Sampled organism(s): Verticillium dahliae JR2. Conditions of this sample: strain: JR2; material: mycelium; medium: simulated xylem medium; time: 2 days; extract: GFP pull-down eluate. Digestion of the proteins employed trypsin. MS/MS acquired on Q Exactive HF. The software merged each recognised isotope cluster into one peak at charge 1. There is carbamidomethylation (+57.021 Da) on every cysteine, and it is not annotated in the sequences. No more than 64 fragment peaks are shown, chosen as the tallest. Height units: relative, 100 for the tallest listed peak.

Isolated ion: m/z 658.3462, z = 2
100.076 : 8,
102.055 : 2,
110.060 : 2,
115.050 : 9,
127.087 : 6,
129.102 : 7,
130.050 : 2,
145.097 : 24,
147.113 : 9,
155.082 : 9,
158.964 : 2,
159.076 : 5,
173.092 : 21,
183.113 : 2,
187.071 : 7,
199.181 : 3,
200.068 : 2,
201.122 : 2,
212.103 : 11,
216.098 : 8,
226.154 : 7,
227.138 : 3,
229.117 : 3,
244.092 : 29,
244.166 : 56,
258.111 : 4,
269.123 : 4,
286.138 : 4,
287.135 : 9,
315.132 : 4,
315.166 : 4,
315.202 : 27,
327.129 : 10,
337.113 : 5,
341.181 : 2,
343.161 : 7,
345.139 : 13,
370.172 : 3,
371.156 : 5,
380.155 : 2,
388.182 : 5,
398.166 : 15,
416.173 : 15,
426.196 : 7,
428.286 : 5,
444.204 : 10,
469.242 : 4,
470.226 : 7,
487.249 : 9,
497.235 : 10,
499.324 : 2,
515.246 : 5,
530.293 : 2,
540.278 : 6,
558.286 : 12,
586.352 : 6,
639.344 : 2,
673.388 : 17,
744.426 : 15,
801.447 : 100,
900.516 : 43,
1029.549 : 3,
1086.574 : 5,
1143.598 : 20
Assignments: 102.055 (immonium E), 115.050 (int. GG), 129.102 (y1-H2O), 145.097 (a2), 147.113 (y1), 155.082 (b2-H2O), 159.076 (int. TG), 173.092 (b2), 187.071 (int. GE), 201.122 (int. EV-CO), 212.103 (b3-H2O), 216.098 (int. TGG), 226.154 (y2-H2O), 227.138 (y2-NH3), 229.117 (int. EV), 244.092 (int. GGE), 244.166 (y2), 269.123 (b4-H2O), 286.138 (int. GEV), 287.135 (b4), 315.166 (int. VGAS), 315.202 (y3), 343.161 (int. GGEV), 345.139 (int. TGGE), 388.182 (a5), 398.166 (b5-H2O), 416.173 (b5), 428.286 (y4), 487.249 (a6), 497.235 (b6-H2O), 499.324 (y5), 515.246 (b6), 586.352 (y6), 673.388 (y7), 744.426 (y8), 801.447 (y9), 900.516 (y10), 1029.549 (y11), 1086.574 (y12), 1143.598 (y13)
Assignment: ATGGEVGASSALAPK
Match probability: 99%
Also possible: none in contention
Molecular formula: C55H94N16O21
Error: -0.1 ppm
Explained intensity: 83%
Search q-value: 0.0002
Species: Verticillium dahliae
Neutral mass: 1314.678 Da